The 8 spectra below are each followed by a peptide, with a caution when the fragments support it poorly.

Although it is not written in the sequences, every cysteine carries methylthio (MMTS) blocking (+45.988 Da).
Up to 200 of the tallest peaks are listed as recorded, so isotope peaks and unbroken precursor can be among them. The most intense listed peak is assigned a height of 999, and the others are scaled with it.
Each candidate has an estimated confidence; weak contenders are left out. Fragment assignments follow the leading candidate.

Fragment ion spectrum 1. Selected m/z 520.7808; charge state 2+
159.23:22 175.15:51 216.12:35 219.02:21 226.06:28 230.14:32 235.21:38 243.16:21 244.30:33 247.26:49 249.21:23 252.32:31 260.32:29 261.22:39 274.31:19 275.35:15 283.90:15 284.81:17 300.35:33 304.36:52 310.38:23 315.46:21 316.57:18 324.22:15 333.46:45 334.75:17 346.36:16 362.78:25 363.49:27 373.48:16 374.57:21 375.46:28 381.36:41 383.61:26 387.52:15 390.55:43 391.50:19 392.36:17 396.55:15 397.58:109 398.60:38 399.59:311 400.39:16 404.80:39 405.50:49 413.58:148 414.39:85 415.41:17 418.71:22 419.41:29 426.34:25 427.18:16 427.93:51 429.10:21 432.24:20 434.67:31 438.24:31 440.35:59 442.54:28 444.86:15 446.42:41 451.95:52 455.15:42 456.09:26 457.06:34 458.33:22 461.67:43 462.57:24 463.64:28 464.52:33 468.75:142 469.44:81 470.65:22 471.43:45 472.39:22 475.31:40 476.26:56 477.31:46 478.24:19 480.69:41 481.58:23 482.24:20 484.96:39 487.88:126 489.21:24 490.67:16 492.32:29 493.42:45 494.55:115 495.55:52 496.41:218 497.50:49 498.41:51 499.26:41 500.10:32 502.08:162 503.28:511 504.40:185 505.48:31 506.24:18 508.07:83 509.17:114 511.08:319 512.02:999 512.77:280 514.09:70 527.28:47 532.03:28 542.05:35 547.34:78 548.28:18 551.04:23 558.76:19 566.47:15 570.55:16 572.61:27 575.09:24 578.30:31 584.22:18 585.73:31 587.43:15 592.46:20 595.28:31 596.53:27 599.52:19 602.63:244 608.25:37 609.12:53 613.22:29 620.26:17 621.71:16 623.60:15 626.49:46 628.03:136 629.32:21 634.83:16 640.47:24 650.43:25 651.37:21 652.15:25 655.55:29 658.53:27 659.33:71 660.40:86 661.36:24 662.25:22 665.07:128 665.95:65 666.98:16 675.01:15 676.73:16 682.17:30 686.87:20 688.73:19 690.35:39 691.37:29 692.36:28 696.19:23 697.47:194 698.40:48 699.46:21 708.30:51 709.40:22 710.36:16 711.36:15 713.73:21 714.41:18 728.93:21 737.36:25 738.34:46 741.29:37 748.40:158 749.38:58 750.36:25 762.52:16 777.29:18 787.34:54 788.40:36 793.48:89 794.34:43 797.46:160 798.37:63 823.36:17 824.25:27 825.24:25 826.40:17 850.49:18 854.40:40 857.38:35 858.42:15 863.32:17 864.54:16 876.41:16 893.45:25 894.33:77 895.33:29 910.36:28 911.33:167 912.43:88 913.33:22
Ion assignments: -
Candidate sequences: none found
Neutral mass: 1039.547 Da

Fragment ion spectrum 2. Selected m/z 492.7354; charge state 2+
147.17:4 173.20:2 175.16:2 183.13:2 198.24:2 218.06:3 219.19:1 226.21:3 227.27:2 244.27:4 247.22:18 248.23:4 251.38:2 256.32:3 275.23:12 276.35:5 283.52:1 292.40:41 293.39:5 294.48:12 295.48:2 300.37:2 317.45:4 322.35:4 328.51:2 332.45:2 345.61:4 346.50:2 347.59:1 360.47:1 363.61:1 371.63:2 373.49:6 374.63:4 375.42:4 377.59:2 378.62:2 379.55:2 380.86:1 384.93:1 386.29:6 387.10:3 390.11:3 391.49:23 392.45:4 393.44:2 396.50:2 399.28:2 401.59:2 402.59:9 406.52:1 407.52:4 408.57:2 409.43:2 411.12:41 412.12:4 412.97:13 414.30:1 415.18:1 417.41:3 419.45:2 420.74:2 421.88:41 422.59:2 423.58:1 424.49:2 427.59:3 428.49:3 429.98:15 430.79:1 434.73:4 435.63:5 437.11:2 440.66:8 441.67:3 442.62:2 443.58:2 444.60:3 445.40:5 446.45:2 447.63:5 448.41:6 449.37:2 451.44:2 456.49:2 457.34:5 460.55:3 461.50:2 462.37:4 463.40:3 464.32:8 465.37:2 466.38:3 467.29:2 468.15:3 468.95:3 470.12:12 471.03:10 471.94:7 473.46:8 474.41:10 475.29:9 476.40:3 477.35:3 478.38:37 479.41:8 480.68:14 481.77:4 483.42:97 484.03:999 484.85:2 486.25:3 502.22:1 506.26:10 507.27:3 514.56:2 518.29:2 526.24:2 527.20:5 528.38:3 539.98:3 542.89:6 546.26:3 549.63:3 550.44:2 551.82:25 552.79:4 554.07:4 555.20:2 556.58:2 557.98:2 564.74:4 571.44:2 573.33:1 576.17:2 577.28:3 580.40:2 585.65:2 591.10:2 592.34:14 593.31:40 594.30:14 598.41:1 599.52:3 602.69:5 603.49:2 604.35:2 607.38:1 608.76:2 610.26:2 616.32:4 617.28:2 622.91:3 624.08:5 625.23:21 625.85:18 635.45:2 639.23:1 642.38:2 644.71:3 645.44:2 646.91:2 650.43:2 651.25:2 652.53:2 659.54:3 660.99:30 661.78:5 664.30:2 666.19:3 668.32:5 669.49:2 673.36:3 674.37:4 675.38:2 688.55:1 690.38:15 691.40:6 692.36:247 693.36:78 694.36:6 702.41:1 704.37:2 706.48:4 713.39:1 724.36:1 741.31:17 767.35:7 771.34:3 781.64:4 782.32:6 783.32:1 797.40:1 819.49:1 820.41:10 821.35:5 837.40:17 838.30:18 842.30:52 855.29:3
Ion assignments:
* 842.30 = y7
* 421.88 = y7²⁺
* 484.03 = parent-H2O²⁺
Candidate sequences:
1) AATCFQVAK, likely
Neutral mass: 983.456 Da

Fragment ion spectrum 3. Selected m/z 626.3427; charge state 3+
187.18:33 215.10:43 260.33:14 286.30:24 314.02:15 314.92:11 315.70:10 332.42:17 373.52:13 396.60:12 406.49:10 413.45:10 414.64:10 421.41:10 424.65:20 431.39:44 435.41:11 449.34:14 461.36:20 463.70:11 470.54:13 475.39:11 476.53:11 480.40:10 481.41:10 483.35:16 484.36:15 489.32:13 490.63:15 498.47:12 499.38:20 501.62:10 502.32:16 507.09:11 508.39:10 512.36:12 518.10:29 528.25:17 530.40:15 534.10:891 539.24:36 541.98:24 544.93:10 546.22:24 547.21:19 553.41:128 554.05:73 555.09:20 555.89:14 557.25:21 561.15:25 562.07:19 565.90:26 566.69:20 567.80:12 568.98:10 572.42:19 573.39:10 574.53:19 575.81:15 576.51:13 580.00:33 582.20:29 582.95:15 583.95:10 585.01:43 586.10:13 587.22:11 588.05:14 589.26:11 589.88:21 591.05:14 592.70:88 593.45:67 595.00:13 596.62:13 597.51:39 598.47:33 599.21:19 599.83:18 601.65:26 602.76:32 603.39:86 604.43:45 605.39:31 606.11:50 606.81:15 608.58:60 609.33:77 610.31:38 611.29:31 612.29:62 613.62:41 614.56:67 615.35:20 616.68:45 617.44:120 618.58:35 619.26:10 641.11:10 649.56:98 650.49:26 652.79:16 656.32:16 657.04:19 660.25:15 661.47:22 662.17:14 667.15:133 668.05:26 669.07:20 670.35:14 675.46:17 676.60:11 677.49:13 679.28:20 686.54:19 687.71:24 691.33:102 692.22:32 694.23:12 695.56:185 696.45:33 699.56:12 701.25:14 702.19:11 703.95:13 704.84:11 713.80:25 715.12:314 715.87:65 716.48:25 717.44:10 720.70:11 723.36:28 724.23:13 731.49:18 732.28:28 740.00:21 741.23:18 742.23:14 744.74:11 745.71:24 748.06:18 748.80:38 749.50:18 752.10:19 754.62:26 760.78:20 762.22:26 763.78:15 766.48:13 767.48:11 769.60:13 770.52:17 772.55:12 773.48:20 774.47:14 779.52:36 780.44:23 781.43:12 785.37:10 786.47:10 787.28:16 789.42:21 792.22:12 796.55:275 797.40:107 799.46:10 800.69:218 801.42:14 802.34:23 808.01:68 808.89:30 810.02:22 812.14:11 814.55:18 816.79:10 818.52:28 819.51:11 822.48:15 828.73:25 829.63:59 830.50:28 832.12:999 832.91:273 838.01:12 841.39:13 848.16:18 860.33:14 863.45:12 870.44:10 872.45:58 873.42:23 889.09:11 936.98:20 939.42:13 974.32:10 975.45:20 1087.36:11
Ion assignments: -
Candidate sequences: unknown
Neutral mass: 1876.006 Da

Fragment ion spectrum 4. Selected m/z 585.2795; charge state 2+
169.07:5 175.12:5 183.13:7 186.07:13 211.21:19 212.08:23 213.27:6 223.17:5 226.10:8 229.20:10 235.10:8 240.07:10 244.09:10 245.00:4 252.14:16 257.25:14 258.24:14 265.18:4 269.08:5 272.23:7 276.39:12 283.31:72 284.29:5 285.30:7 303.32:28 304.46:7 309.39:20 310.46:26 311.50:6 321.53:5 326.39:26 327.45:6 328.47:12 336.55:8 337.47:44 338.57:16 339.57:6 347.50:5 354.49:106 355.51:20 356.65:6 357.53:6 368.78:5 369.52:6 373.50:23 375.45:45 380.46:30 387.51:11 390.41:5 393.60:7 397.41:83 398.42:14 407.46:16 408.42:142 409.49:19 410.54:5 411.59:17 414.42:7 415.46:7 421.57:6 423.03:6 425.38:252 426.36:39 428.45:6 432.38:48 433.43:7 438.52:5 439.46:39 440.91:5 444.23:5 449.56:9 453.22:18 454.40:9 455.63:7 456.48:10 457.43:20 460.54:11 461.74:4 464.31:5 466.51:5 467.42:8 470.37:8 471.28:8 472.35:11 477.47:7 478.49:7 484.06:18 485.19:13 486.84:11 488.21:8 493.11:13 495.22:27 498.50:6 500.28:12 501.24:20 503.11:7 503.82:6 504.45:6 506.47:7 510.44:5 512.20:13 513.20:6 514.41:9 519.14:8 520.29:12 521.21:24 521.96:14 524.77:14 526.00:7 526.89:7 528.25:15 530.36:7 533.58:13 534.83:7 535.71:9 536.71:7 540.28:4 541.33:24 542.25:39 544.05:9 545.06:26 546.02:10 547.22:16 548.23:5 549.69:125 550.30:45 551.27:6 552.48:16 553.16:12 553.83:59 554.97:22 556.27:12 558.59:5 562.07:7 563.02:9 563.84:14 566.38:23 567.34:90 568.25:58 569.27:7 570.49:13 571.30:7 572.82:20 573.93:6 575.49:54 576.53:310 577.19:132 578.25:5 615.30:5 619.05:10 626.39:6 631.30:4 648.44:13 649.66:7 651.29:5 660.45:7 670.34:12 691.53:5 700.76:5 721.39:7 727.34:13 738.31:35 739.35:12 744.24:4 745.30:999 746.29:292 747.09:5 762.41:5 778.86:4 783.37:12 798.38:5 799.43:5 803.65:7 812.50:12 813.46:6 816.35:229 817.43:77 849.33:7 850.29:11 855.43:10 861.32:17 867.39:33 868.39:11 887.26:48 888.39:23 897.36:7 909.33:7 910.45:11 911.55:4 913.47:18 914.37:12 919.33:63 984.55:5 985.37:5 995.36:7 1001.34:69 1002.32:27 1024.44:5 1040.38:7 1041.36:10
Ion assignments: -
Candidate sequences: no reliable match
Neutral mass: 1168.544 Da

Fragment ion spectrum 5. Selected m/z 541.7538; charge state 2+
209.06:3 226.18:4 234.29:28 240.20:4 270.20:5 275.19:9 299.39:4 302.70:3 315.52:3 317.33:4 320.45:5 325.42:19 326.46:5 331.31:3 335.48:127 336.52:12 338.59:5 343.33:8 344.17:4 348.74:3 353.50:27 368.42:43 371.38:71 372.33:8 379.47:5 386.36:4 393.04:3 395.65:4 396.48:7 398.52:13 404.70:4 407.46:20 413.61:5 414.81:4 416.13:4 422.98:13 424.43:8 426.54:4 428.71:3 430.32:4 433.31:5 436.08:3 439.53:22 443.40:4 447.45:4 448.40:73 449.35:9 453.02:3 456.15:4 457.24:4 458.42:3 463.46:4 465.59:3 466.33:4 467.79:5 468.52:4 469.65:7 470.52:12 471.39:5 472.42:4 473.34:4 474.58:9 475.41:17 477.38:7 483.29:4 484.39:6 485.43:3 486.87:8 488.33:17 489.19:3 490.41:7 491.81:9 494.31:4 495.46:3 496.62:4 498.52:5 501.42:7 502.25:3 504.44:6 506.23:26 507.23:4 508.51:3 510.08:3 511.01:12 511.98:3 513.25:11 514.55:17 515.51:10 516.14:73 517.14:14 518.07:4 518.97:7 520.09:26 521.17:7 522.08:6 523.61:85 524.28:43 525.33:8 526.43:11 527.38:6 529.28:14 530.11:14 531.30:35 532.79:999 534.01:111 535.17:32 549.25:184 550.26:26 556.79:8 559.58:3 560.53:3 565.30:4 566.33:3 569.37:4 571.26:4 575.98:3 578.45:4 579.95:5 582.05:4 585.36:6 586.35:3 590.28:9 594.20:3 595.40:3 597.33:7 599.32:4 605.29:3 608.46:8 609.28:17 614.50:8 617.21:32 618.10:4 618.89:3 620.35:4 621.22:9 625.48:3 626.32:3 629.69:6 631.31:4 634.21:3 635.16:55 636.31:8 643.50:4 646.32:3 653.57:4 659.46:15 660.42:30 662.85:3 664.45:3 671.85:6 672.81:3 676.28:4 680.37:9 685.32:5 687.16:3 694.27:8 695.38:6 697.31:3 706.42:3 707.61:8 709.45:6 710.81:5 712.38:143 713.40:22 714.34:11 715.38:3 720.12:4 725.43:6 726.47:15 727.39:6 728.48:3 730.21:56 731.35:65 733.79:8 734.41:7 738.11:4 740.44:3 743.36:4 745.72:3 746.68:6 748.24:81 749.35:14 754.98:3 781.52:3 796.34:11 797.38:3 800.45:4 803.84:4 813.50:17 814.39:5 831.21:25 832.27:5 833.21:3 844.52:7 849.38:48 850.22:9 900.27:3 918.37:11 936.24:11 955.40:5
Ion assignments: -
Candidate sequences: not identified
Neutral mass: 1081.493 Da

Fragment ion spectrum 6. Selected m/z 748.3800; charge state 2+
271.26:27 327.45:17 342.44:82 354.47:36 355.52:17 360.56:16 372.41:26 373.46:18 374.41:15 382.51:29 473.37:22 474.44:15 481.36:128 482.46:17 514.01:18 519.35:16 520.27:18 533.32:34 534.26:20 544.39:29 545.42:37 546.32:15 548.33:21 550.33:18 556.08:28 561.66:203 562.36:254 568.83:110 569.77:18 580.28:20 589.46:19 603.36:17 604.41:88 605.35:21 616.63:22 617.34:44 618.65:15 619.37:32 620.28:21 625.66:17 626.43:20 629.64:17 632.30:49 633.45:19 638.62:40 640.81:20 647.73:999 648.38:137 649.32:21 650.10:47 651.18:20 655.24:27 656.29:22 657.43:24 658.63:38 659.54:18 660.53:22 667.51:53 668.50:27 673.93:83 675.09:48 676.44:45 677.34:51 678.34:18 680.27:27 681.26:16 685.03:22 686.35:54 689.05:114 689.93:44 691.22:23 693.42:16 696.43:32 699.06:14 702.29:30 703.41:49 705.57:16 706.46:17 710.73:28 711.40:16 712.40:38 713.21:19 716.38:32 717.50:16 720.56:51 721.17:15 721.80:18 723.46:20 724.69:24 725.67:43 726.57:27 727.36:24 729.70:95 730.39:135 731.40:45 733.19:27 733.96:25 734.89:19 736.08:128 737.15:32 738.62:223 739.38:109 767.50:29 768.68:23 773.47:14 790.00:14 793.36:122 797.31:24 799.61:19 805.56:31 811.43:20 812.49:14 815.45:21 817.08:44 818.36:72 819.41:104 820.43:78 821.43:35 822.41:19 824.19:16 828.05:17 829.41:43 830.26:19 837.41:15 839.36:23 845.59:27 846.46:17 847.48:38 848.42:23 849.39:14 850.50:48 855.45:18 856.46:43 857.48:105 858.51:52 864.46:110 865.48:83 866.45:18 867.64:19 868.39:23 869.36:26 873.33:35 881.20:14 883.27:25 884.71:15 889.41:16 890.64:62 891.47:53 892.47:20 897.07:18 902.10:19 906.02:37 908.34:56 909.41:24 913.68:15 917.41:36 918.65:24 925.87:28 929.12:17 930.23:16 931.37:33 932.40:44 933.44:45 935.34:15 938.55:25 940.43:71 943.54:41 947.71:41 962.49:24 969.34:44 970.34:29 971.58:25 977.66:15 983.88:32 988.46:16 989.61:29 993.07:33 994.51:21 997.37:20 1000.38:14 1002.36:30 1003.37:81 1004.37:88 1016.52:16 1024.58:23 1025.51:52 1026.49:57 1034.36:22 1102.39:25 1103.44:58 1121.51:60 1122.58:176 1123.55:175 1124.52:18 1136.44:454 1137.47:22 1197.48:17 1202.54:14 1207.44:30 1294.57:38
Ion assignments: -
Candidate sequences: no reliable match
Neutral mass: 1494.745 Da

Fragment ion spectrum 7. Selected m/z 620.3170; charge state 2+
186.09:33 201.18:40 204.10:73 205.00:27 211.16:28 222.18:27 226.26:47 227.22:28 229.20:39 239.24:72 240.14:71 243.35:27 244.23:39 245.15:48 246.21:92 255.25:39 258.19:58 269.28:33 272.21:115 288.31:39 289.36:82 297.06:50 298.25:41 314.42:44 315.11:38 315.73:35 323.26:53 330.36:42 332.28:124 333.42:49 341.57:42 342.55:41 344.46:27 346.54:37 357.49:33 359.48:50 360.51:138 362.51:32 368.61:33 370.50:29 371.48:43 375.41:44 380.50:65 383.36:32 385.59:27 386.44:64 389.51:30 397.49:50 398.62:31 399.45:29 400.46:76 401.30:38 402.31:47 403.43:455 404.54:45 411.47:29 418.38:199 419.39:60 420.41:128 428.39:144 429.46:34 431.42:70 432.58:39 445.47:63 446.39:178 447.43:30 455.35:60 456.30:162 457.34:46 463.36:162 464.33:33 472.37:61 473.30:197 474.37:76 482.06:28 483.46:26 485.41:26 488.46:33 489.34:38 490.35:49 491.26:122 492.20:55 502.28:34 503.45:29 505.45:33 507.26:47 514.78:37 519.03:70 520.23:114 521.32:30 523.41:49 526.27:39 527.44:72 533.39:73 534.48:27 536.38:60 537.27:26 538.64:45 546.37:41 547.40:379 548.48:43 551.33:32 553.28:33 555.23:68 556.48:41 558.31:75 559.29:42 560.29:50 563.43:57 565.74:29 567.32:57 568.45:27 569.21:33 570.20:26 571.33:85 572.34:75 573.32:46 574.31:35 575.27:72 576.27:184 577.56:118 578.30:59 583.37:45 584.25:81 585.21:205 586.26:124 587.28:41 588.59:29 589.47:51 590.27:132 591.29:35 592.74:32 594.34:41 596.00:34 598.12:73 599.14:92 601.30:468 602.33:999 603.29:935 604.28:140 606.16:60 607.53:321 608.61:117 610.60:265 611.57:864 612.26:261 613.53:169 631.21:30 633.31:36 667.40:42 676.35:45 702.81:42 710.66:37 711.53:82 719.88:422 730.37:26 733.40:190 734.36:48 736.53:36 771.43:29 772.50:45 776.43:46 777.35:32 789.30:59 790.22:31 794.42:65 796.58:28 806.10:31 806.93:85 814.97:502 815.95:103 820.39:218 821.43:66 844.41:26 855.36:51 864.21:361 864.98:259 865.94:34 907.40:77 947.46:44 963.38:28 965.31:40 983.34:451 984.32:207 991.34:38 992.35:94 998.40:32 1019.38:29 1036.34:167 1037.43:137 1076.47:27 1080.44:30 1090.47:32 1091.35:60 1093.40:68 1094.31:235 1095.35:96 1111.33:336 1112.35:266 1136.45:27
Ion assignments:
* 204.10 = y2 +GK
* 446.39 = y4 +LE
* 575.27 = y5 +E
* 676.35 = y6 +T
* 733.40 = y7 +G
* 820.39 = y8 +S
* 983.34 = y9 +Y
* 1111.33 = y10 +Q
* 420.41 = b3 +KQY
* 507.26 = b4 +S
* 794.42 = b7 +GTE
* 907.40 = b8 +L
* 1036.34 = b9 +E
* 229.20 = a2
* 547.40 = b10²⁺ or y10-H2O²⁺
* 611.57 = parent-H2O²⁺
* 447.43 = y4+i
* 734.36 = y7+i
* 821.43 = y8+i
* 984.32 = y9+i
* 1037.43 = b9+i
* 1112.35 = y10+i
Candidate sequences:
1) KQYSGTELEGK, very likely
Mods: none | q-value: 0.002 | Source protein: D-3-phosphoglycerate dehydrogenase (BEMITA_LOCUS12260, A0A9P0AKR4) | Location: 134-144 | Neutral mass: 1238.619 Da | Residues whose order the peaks leave open: G10-K11

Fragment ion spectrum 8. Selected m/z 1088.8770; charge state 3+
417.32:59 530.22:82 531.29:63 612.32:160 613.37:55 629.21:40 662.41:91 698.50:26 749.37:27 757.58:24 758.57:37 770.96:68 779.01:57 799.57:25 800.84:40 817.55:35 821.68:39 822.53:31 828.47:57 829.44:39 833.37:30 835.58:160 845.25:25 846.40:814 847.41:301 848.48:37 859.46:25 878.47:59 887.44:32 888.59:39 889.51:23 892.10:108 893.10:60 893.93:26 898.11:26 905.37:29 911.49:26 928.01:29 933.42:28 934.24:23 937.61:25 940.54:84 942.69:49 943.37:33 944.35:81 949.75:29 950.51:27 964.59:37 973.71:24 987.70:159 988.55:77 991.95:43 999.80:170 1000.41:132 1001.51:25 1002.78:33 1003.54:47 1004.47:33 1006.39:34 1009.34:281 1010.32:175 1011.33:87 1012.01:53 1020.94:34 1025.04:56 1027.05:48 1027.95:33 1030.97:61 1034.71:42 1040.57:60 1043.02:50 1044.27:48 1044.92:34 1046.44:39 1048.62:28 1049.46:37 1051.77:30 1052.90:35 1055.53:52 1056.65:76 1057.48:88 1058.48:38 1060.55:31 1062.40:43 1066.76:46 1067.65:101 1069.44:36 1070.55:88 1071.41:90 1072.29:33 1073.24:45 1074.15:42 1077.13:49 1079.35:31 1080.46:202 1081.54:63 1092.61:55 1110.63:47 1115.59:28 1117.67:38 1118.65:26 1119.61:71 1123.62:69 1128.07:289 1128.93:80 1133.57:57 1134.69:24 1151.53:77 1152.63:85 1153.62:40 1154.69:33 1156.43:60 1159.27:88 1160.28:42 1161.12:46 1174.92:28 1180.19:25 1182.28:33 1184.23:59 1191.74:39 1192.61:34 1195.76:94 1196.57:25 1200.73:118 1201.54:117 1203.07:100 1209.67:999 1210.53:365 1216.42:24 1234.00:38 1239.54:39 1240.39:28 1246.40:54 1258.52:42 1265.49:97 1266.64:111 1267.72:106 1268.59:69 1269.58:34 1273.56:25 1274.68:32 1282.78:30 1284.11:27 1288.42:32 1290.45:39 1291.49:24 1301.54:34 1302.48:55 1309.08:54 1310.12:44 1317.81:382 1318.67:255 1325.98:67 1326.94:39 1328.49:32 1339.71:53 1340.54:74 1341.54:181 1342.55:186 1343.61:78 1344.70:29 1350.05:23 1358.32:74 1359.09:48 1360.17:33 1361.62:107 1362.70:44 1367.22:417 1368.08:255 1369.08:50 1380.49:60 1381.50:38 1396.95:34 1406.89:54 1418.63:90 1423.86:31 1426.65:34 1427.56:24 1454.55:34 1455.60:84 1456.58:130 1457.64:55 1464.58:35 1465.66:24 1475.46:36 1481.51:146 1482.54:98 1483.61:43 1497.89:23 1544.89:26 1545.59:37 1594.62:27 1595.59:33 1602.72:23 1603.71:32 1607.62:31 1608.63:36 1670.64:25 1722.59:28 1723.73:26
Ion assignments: -
Candidate sequences: no confident match
Neutral mass: 3263.609 Da

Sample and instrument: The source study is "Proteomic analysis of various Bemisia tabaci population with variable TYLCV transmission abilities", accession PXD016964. Species of origin: Bemisia tabaci. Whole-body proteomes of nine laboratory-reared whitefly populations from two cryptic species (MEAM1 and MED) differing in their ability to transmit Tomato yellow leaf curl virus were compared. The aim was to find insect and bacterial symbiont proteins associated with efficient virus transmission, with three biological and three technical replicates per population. Experimental condition: material: whole adult insects; medium: cotton seedlings. Enzyme: trypsin. For these measurements the instrument was LTQ Orbitrap Velos. The fragment scans are low resolution (about ±0.5 m/z).